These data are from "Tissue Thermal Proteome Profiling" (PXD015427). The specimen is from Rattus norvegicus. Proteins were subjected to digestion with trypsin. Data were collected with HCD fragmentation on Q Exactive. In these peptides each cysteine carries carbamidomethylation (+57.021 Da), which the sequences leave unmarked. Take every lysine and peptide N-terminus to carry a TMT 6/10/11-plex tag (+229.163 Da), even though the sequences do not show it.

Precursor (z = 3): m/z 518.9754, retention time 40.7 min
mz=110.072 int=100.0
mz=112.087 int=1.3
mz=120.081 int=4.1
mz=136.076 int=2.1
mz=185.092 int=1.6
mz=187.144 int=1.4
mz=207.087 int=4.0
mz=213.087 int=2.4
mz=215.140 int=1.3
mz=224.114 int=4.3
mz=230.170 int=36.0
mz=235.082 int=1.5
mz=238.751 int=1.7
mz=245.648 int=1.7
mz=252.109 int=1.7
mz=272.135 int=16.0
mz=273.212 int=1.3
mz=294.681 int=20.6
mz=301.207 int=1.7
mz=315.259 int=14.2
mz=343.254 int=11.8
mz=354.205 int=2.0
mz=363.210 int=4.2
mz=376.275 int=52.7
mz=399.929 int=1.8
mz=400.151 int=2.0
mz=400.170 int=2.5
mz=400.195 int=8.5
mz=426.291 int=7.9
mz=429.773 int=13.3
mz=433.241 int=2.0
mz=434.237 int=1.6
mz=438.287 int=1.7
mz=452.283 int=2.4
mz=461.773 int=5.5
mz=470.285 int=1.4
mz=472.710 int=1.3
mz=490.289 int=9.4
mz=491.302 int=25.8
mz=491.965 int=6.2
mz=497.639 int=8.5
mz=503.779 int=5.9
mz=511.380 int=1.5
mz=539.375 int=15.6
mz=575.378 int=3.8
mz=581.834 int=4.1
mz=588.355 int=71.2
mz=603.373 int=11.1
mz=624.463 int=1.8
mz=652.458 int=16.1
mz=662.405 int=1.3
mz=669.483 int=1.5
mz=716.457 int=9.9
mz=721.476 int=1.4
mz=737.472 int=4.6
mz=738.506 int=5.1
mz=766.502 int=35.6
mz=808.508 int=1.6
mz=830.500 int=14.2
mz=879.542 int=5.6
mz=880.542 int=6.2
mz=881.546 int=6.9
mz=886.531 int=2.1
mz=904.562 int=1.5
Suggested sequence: IM[Oxidation]LLNHPDK, uncertain, 50% / IM[Oxidation]ILNHPDK, uncertain, 50%
Observed mass: 1553.904 Da
Peaks accounted for, assuming the first:
imm H: 110.072
PD-CO internal: 185.092
PD internal: 213.087
NH-CO internal: 224.114
intact tag: 230.170
NH internal: 252.109
y3++: 294.681
a1: 315.259
b1: 343.254
y4-H2O++: 354.205
y4++: 363.210
y1: 376.275
b2-CH4SO: 426.291
b2: 490.289
y2: 491.302
precursor-CH4SO+++: 497.639
b3-CH4SO: 539.375
a3: 575.378
y3: 588.355
b3: 603.373
b4-CH4SO: 652.458
b4: 716.457
b5-CH4SO: 766.502
b5: 830.500